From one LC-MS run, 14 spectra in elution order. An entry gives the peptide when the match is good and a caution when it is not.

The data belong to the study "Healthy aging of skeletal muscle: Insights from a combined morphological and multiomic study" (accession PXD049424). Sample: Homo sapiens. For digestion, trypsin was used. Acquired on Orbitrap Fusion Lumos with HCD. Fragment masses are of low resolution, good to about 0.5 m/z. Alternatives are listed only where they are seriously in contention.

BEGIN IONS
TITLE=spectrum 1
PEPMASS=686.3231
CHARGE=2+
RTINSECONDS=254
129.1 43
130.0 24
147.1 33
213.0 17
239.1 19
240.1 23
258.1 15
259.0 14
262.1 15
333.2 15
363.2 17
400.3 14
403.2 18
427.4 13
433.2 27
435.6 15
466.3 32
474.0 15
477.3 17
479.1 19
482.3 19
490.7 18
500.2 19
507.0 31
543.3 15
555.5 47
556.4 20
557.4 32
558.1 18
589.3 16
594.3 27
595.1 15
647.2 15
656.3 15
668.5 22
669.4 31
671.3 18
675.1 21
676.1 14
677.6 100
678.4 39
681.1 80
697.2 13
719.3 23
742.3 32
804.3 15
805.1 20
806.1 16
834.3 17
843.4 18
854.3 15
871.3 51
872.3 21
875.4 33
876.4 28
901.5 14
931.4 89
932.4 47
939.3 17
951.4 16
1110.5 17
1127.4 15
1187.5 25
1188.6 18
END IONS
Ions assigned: y1 +K (147.1) | y4 +ASQ (433.2) | y6 +LE (675.1) | y7 +E (804.3) | y8 +A (875.4) | y9++ +H (507.0) | y10++ +T (557.4) | b6 (697.2) | b8 +LE (939.3) | y1-H2O (129.1) | y2-NH3 (258.1) | b4-H2O (479.1) | p-H2O++ (677.6)
Likeliest peptide: EETHAELEASQK
Posterior probability: 99%
Also possible: none found
Modifications: none | Theoretical neutral mass: 1370.6314 Da | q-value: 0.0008

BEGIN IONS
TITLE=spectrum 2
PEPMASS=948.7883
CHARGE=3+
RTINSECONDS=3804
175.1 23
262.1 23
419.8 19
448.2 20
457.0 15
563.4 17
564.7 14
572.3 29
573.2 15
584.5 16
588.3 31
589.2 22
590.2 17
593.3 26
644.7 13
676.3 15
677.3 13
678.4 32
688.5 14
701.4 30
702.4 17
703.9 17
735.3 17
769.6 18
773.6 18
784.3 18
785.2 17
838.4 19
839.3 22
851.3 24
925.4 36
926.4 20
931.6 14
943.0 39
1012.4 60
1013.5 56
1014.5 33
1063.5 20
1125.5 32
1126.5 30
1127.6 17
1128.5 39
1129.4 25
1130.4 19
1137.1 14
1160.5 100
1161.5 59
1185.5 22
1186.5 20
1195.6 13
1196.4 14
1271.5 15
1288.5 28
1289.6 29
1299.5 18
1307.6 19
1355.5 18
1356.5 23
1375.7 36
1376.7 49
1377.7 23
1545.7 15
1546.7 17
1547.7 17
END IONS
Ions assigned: y1 +R (175.1) | y5 (588.3) | y6 +I (701.4) | y7 +H (838.4) | y7++ (419.8) | y8 +S (925.4) | y9 +S (1012.4) | y10 +L (1125.5) | y10++ (563.4) | y11 +Y (1288.5) | y12 +S (1375.7) | y12++ (688.5) | y14 +GL (1545.7) | y14++ (773.6) | y21++ (1137.1) | b4 (572.3) | b6 +PD (784.3) | b11 (1299.5) | b12 +G (1356.5) | b13++ +L (735.3) | b15-H2O++ (851.3) | b19-H2O++ (1063.5) | y18+++ or y11++ (644.7) | p-H2O+++ (943.0) | y6 M+1 (702.4) | y8 M+1 (926.4) | y14 M+1 (1546.7)
Likeliest peptide: NWRDPDQ(+0.98)TDGLGLSYLSSHIANVER
Posterior probability: 40%
Also possible: NWRDPDQTDGLGLSYLSSHIANVER selected as M+1 10%; N(+0.98)WRDPDQTDGLGLSYLSSHIANVER 10%

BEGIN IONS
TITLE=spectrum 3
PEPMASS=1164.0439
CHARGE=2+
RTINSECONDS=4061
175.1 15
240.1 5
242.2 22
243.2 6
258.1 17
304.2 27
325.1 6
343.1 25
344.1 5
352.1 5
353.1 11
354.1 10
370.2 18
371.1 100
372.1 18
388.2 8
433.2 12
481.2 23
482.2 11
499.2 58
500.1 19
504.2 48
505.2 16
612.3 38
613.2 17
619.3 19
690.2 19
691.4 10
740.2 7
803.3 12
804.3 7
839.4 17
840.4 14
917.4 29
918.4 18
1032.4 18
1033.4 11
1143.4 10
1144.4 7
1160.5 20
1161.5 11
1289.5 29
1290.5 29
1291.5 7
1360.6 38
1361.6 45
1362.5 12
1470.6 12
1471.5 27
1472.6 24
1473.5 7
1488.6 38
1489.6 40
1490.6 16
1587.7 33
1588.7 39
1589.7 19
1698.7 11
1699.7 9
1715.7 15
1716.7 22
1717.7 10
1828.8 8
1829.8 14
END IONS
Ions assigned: y1 +R (175.1) | y2 +E (304.2) | y3 +E (433.2) | y4 +A (504.2) | y5 +D (619.3) | y6 +A (690.2) | y7 +L (803.3) | y8 +N (917.4) | y9 +D (1032.4) | y10 +Q (1160.5) | y11 +E (1289.5) | y12 +A (1360.6) | y13 +Q (1488.6) | y14 +V (1587.7) | y15 +Q (1715.7) | y16 +L (1828.8) | b2 +(+27.99)-ND (258.1) | b3 +L (371.1) | b4 +Q (499.2) | b5 +L (612.3) | b6 +Q (740.2) | b7 +V (839.4) | y10-NH3 (1143.4) | y13-H2O (1470.6) | y13-NH3 (1471.5) | y15-NH3 (1698.7) | b2-H2O (240.1) | b3-H2O (353.1) | b4-H2O (481.2) | a3 (343.1) | b3 M+1 (372.1) | b4 M+1 (500.1) | y4 M+1 (505.2) | b5 M+1 (613.2) | y6 M+1 (691.4) | y7 M+1 (804.3) | y8 M+1 (918.4) | y9 M+1 (1033.4) | y10-NH3 M+1 (1144.4) | y10 M+1 (1161.5) | y11 M+1 (1290.5) | y13-NH3 M+1 (1472.6) | y13 M+1 (1489.6) | y14 M+1 (1588.7) | y15-NH3 M+1 (1699.7)
Likeliest peptide: (+27.99)-NDLQLQVQAEQDNLADAEER
Posterior probability: 80%
Also possible: none found

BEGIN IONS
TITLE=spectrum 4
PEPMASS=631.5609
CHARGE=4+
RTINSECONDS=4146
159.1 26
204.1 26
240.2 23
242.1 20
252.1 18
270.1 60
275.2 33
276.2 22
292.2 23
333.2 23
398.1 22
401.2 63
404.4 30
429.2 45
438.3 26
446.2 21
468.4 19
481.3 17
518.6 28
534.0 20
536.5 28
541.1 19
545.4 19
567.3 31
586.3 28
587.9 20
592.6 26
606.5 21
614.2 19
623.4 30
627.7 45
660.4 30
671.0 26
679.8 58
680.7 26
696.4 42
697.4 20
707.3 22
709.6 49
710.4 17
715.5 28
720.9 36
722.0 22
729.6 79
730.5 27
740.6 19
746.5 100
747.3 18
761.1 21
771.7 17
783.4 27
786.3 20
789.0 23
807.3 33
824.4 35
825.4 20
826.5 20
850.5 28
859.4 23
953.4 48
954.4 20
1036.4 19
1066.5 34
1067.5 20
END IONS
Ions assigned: y2 +KK (275.2) | y3 +Y (438.3) | y4 +E (567.3) | y5 +E (696.4) | y6 +Q (824.4) | y7 +E (953.4) | y8 +L (1066.5) | y8++ (534.0) | y13++ (859.4) | y15+++ +FN (660.4) | y16+++ +F (709.6) | b2 +(+27.99)-LQ (270.1) | b3 +Q (398.1) | b4 +F (545.4) | b9++ (606.5) | b10++ +F (679.8) | b11++ +V (729.6) | b12++ +L (786.3) | y6-NH3 (807.3) | b2-H2O (252.1) | b10-H2O++ (671.0) | a2 (242.1) | b13++ or y13-H2O++ (850.5) | y5 M+1 (697.4) | y6 M+1 (825.4) | y7 M+1 (954.4) | y8 M+1 (1067.5)
Likeliest peptide: (+27.99)-LQQFFNHHMFVLEQEEYKK
Posterior probability: 85%
Also possible: none found
Modifications: formylation on the N-terminus | Theoretical neutral mass: 2522.2053 Da | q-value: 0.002

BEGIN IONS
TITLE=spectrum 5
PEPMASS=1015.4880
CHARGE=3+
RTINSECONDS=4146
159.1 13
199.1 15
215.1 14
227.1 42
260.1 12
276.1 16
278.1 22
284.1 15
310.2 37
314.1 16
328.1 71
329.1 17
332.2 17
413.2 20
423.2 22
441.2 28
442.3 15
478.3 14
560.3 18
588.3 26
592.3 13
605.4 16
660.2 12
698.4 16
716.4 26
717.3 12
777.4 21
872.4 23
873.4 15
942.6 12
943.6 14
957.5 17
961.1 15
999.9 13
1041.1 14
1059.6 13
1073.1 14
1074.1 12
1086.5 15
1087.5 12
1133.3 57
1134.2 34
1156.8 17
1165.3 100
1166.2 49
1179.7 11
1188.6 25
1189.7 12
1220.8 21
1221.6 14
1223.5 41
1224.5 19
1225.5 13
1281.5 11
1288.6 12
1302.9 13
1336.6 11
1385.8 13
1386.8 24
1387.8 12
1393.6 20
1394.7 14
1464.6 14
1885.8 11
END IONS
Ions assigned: y2 +MK (278.1) | y4 +SI (478.3) | y5 +N (592.3) | y8 +TTY (957.5) | y9 +E (1086.5) | y10 +H (1223.5) | y11 +I (1336.6) | y12 +G (1393.6) | y13 +A (1464.6) | y18++ (999.9) | y19++ +F (1073.1) | y21++ +PS (1165.3) | y21+++ (777.4) | y23++ +FQ (1302.9) | b2 +PE (227.1) | b3 +T (328.1) | b4 +L (441.2) | b5 +F (588.3) | b6 +Q (716.4) | y2-H2O (260.1) | b3-H2O (310.2) | b4-H2O (423.2) | b6-H2O (698.4) | a2 (199.1) | a4 (413.2) | a5 (560.3) | a8 (872.4) | b6 M+1 (717.3) | y9 M+1 (1087.5) | y10 M+1 (1224.5) | y12 M+1 (1394.7)
Likeliest peptide: PETLFQPSFIGM(+15.99)ESAGIHETTYNSIMK
Posterior probability: 98%
Also possible: none found
Modifications: oxidation on M12 | Theoretical neutral mass: 3043.4307 Da | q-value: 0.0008

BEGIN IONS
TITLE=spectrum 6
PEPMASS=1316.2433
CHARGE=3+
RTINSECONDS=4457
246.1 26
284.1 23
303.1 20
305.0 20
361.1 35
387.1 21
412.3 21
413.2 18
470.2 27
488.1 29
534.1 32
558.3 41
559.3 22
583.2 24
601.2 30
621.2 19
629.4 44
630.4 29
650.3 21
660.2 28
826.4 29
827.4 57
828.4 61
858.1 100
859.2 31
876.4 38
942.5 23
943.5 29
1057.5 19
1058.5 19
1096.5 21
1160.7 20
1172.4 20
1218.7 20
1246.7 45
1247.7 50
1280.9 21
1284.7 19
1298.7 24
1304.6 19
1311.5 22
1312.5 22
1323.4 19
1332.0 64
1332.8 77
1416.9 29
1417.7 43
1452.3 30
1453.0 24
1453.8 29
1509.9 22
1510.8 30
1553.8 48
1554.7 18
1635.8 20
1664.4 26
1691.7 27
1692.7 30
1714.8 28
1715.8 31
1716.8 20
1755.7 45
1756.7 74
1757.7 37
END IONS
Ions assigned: y4 (558.3) | y5 +A (629.4) | y9 (1057.5) | y15 (1714.8) | y15++ (858.1) | y20++ (1160.7) | y22++ +GD (1246.7) | y24++ +GL (1332.0) | y26++ +GL (1416.9) | y27++ +A (1452.3) | y28++ +D (1509.9) | b11 (1172.4) | b17 (1756.7) | y15 M+1 (1715.8) | b17 M+1 (1757.7)
Likeliest peptide: (+27.99)-MM(+15.99)NNSGYSDAGLGLGDETDEMPSTEKDLAEDAPWKK
Posterior probability: 15%
Also possible: M(+15.99)MNNS(+27.99)GYSDAGLGLGDETDEMPSTEKDLAEDAPWKK 5%; M(+15.99)MNNSGYS(+27.99)DAGLGLGDETDEMPSTEKDLAEDAPWKK 5%

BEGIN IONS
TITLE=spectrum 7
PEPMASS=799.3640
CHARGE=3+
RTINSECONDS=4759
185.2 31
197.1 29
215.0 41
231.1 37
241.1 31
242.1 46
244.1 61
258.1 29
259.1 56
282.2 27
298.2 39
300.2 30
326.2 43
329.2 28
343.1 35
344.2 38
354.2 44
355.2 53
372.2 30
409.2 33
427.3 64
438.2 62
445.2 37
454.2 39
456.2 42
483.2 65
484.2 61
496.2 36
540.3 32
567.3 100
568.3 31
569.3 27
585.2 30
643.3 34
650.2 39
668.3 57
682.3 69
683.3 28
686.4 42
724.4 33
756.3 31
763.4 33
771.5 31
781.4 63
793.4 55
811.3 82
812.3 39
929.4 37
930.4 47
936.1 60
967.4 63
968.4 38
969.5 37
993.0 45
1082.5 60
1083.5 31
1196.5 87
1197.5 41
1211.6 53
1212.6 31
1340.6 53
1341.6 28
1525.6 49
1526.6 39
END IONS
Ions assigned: y2 +C(+47.98)K (298.2) | y3 +R (454.2) | y4 +L (567.3) | y5 +D (682.3) | y6 +E (811.3) | y8 +GV (967.4) | y9 +D (1082.5) | y10 +N (1196.5) | y13++ +DMV (771.5) | y15+++ +LV (585.2) | b2 +DQ (244.1) | b3 +Q (372.2) | b6 +EAA (643.3) | b7 +L (756.3) | b3-H2O (354.2) | a3 (344.2) | y4 M+1 (568.3) | y5 M+1 (683.3) | y6 M+1 (812.3) | y8 M+1 (968.4) | y9 M+1 (1083.5) | y10 M+1 (1197.5)
Likeliest peptide: DQQEAALVDMVNDGVEDLRC(+47.98)K
Posterior probability: 85%
Also possible: none found
Modifications: trioxidation on C20 | Theoretical neutral mass: 2395.0632 Da | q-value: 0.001 | Organism: Homo sapiens

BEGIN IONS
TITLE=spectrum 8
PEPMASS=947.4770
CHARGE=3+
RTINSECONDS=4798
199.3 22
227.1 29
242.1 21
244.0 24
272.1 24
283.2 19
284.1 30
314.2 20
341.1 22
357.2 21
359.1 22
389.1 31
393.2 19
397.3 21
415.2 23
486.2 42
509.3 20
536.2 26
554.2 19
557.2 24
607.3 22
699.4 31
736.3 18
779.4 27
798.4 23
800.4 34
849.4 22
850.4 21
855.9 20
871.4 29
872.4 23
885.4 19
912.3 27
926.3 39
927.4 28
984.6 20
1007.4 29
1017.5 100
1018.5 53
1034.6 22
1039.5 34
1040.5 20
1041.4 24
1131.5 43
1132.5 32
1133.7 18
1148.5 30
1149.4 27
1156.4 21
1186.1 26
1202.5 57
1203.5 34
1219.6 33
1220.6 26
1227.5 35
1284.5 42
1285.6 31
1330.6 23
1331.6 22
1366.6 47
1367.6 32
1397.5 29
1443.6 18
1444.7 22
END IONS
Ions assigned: y4 (389.1) | y5 +F (536.2) | y6 +A (607.3) | y7 +E (736.3) | y8 +L (849.4) | y10 +PA (1017.5) | y10++ (509.3) | y11 +N (1131.5) | y12 +A (1202.5) | y13 +Q (1330.6) | y14 +I (1443.6) | y15++ +I (779.4) | b2 +DQ (244.0) | b3 +S(+27.99) (359.1) | b10 (1041.4) | b11 +D (1156.4) | b12 +Q (1284.5) | b13 +I (1397.5) | b13++ (699.4) | y3-H2O (314.2) | b9 or b17++ (912.3) | y10 M+1 (1018.5) | y11 M+1 (1132.5) | y12 M+1 (1203.5) | b12 M+1 (1285.6) | y13 M+1 (1331.6)
Likeliest peptide: DQS(+27.99)PGKGTLEDQIIQANPALEAFGNAK
Posterior probability: 55%
Also possible: (+27.99)-DQSPGKGTLEDQIIQANPALEAFGNAK 25%

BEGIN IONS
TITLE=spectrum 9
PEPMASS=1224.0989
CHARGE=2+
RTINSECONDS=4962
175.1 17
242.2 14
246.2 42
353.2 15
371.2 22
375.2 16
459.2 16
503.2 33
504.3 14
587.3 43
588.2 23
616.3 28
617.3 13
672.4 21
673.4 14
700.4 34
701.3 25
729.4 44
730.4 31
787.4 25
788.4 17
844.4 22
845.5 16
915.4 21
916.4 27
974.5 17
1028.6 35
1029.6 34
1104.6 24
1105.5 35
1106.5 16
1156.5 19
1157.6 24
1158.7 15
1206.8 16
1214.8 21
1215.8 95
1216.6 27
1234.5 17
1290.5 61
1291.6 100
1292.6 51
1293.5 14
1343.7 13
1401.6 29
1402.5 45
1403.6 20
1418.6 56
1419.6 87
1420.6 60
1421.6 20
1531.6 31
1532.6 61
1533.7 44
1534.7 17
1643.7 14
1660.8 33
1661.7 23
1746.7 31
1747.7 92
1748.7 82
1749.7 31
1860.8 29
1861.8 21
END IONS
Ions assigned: y1 +R (175.1) | y2 +A (246.2) | y3 +E (375.2) | y4 +Q (503.2) | y5 +I (616.3) | y6 +I (729.4) | y7 +D (844.4) | y9 +ME (1104.6) | y11 +GE (1290.5) | y12 +Q(+0.98) (1419.6) | y13 +I (1532.6) | y14 +Q (1660.8) | y15 +S (1747.7) | y16 +I (1860.8) | b2 +KL (242.2) | b3 +E (371.2) | b5 +TD (587.3) | b6 +I (700.4) | b7 +S (787.4) | b8 +Q (915.4) | b9 +I (1028.6) | b10 +Q(+0.98) (1157.6) | b12 +GE (1343.7) | b16++ (916.4) | y12-H2O (1401.6) | y14-NH3 (1643.7) | b3-H2O (353.2) | a6 (672.4) | y4 M+1 (504.3) | b10 M+1 (1158.7) | y12 M+1 (1420.6) | y13 M+1 (1533.7) | y14 M+1 (1661.7) | y15 M+1 (1748.7) | y16 M+1 (1861.8)
Likeliest peptide: KLETDISQIQ(+0.98)GEMEDIIQEAR
Posterior probability: 65%
Also possible: KLETDISQ(+0.98)IQGEMEDIIQEAR 15%; KLETDISQIQGEMEDIIQ(+0.98)EAR 10%
Organism: Homo sapiens

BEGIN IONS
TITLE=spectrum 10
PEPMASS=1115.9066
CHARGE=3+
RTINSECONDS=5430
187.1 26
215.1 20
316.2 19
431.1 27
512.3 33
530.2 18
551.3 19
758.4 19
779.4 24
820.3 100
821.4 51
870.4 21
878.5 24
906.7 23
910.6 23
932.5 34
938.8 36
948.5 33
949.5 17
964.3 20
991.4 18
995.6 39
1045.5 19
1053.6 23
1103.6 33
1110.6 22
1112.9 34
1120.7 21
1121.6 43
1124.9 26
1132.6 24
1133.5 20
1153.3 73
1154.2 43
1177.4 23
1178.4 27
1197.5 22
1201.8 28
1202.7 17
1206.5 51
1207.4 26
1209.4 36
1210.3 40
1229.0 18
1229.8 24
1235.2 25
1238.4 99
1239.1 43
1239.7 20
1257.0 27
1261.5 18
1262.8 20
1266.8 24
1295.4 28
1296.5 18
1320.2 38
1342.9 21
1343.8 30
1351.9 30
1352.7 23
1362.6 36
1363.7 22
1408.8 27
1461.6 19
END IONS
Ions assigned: none made
Likeliest peptide: unidentified

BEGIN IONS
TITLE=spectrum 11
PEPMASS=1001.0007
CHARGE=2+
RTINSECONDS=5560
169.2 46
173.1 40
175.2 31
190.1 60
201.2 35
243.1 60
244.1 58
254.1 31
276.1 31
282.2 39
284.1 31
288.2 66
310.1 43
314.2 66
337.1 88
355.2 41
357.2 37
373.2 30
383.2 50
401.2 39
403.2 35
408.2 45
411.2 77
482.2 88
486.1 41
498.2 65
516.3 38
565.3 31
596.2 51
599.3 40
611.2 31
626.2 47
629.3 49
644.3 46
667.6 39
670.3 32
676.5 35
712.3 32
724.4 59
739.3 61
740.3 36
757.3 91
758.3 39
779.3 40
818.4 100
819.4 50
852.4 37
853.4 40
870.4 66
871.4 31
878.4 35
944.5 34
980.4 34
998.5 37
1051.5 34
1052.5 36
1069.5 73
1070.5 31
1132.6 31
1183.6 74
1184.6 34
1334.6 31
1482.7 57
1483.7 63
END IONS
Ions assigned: y2 +GN (190.1) | y3 +F (337.1) | y4 +A (408.2) | y8 (818.4) | b4 (401.2) | b5 +D (516.3) | b6 +Q (644.3) | b7 +I (757.3) | b8 +I (870.4) | b9 +Q (998.5) | b10 +A (1069.5) | b11 +N (1183.6) | b3-H2O (254.1) | b4-H2O (383.2) | b5-H2O (498.2) | b6-H2O (626.2) | b7-H2O (739.3) | b8-H2O (852.4) | b8-NH3 (853.4) | b10-H2O (1051.5) | b7-H2O M+1 (740.3) | b7 M+1 (758.3) | y8 M+1 (819.4) | b8 M+1 (871.4) | b10 M+1 (1070.5) | b11 M+1 (1184.6)
Likeliest peptide: GTLEDQIIQANPALEAFGN
Posterior probability: 99%
Also possible: none found
Modifications: none | Theoretical neutral mass: 1999.9851 Da | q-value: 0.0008

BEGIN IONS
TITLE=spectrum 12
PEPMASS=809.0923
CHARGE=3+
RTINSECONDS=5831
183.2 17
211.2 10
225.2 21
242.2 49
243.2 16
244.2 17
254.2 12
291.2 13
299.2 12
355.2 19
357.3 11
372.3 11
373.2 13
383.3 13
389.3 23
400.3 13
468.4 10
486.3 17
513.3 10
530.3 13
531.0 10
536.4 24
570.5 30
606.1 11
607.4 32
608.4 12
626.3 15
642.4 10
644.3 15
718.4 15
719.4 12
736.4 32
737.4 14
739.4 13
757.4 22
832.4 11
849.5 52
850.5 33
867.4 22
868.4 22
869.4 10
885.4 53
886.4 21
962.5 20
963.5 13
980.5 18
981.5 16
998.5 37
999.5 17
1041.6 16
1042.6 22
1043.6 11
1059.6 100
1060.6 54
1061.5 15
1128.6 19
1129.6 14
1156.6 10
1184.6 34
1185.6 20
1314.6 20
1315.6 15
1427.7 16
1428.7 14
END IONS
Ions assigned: y4 (389.3) | y5 +F (536.4) | y6 +A (607.4) | y7 +E (736.4) | y8 +L (849.5) | y9 +L (962.5) | y10 +P (1059.6) | y10++ (530.3) | y13 +SAN(-17.03) (1314.6) | y14 +I (1427.7) | b2 +IQ (242.2) | b3 +G (299.2) | b4 +T (400.3) | b5 +L (513.3) | b6 +E (642.4) | b7 +D (757.4) | b8 +Q (885.4) | b9 +I (998.5) | y7-H2O (718.4) | y8-NH3 (832.4) | y10-H2O (1041.6) | y10-NH3 (1042.6) | b2-NH3 (225.2) | b4-NH3 (383.3) | b7-H2O (739.4) | b8-H2O (867.4) | b8-NH3 (868.4) | b9-H2O (980.5) | b12-H2O++ (626.3) | a4 or y4-NH3 (372.3) | y11 or y22++ (1156.6) | y6 M+1 (608.4) | y7 M+1 (737.4) | y8 M+1 (850.5) | b8-NH3 M+1 (869.4) | b8 M+1 (886.4) | y9 M+1 (963.5) | b9 M+1 (999.5) | y10-NH3 M+1 (1043.6) | y10 M+1 (1060.6) | y13 M+1 (1315.6) | y14 M+1 (1428.7)
Likeliest peptide: IQGTLEDQIISAN(-17.03)PLLEAFGNAK
Posterior probability: 75%
Also possible: none found

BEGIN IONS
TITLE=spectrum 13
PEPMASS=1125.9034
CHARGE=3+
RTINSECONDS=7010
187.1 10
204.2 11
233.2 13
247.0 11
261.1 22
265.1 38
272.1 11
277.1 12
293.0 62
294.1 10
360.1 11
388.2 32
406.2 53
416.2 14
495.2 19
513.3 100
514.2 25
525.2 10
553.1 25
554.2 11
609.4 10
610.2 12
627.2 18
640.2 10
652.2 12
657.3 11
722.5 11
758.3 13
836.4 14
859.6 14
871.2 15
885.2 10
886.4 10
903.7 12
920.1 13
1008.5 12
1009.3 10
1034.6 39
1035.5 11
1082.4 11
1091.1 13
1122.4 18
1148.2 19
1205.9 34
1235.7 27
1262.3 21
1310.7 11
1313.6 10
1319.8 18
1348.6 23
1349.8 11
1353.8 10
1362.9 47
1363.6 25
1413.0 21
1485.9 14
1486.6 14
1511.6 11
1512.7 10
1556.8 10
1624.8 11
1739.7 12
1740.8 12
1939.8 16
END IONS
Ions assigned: y2 +GK (204.2) | y4 +PN(+0.98) (416.2) | y5 +P (513.3) | y6 +N (627.2) | y7 +M (758.3) | y8 +L (871.2) | y9 +H (1008.5) | y10 +N (1122.4) | y11 +L (1235.7) | y12 +I (1348.6) | y13 +Y (1511.6) | y14 +L (1624.8) | y15 +D (1739.7) | y16++ +V (920.1) | y17 +T (1939.8) | y19++ +GA (1034.6) | y20++ +L (1091.1) | y21++ +N (1148.2) | y22++ +D (1205.9) | y23++ +I (1262.3) | y25++ +SN (1362.9) | y27++ +FV (1485.9) | b2 +EY (293.0) | b3 +I (406.2) | b4 +F (553.1) | b5 +V (652.2) | y2-NH3 (187.1) | y5-H2O (495.2) | y6-NH3 (610.2) | y25-H2O++ (1353.8) | b3-H2O (388.2) | a2 (265.1) | a4 (525.2) | y5 M+1 (514.2) | b4 M+1 (554.2) | y12 M+1 (1349.8) | y13 M+1 (1512.7) | y15 M+1 (1740.8)
Likeliest peptide: EYIFVSNIDNLGATVDLYILNHLMNPPN(+0.98)GK
Posterior probability: 95%
Also possible: none found
Modifications: deamidation on N28 | Theoretical neutral mass: 3374.6857 Da | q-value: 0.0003 | Organism: Homo sapiens

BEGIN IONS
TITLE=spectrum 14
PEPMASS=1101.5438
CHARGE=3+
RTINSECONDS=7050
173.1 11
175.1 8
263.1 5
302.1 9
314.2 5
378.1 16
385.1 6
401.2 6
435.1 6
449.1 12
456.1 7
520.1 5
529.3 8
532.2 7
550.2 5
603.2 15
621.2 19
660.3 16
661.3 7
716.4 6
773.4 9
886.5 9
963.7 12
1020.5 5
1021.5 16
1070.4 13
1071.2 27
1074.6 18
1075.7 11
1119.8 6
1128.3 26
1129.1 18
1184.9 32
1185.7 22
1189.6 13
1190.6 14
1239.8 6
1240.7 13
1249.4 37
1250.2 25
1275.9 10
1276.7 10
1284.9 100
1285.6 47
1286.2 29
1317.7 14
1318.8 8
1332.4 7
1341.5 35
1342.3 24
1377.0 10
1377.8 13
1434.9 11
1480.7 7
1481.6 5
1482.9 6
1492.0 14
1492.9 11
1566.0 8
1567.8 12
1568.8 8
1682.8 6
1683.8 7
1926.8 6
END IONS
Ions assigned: y1 +R (175.1) | y3 +LL (401.2) | y4 +Q (529.3) | y5 +M (660.3) | y6 +I (773.4) | y7 +L (886.5) | y9 +ST (1074.6) | y10 +D (1189.6) | y11 +K (1317.7) | y12 +Y (1480.7) | y13 +S (1567.8) | y14 +D (1682.8) | y16++ +NE (963.7) | y17++ +L (1020.5) | y18++ +T (1070.4) | y19++ +D (1128.3) | y20++ +L (1184.9) | y21++ +E (1249.4) | y22++ +A (1284.9) | y23++ +I (1341.5) | y24++ +A (1377.0) | y26++ +DD (1492.0) | b2 +TA (173.1) | b4 +FD (435.1) | b5 +D (550.2) | b6 +A (621.2) | y26-H2O++ (1482.9) | b3-H2O (302.1) | b5-H2O (532.2) | b6-H2O (603.2) | b7-H2O (716.4) | y5 M+1 (661.3) | y9 M+1 (1075.7) | y11 M+1 (1318.8) | y12 M+1 (1481.6) | y13 M+1 (1568.8) | y14 M+1 (1683.8)
Likeliest peptide: TAFDDAIAELDTLNEDSYKDSTLIMQLLR selected as M+1
Posterior probability: 65%
Also possible: TAFDDAIAELDTLN(+0.98)EDSYKDSTLIMQLLR 20%
Organism: Homo sapiens